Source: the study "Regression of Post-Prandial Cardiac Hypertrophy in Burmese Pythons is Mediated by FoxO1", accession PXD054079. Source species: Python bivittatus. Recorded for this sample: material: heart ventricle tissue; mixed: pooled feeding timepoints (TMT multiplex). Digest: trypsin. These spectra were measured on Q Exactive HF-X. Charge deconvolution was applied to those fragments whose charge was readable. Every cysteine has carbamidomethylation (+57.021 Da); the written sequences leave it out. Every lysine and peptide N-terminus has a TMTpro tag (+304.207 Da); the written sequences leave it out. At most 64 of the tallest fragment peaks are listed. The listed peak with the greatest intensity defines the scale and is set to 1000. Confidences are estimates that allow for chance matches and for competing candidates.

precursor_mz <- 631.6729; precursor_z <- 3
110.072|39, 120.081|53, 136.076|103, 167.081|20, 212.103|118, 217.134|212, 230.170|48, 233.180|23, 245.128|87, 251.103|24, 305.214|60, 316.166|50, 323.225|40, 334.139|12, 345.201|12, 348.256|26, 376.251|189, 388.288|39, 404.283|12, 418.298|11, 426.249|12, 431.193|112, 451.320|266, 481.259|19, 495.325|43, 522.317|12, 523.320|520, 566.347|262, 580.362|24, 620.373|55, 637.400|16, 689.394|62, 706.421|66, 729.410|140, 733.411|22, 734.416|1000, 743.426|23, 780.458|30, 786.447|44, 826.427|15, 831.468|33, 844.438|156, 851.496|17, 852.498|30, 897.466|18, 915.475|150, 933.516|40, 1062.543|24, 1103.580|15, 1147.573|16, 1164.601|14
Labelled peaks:
- y1, 451.32
- y2, 566.35
- y3, 729.41
- y4, 844.44
- y5, 915.48
- y6, 1062.54
- b1, 376.25
- b2, 523.32
- b3, 620.37
- b4, 734.42
- b5, 831.47
- b8, 1164.60
- y4-H2O, 826.43
- y5-H2O, 897.47
- b8-NH3, 1147.57
- a1, 348.26
- a2, 495.33
- a4, 706.42
- internal-PN, 212.10
- internal-FP-CO, 217.13
- internal-FP, 245.13
- internal-PFA, 316.17
- internal-FAD, 334.14
- internal-PFAD, 431.19
- immonium F, 120.08
- immonium Y, 136.08
- whole tag, 305.21
Putative IDs:
  AFPNPFADYDK: very strong, 99%
Modified residues: only the fixed ones | Formula: C77[13C]14H131N15[15N]4O24 | Mass error: +0.2 ppm | Source protein: Glutathione S-transferase LANCL1 (LANCL1, A0A9F2KTU8) | Position in protein: 5-15 | Observed mass: 1891.997 Da | Order taken from the database: none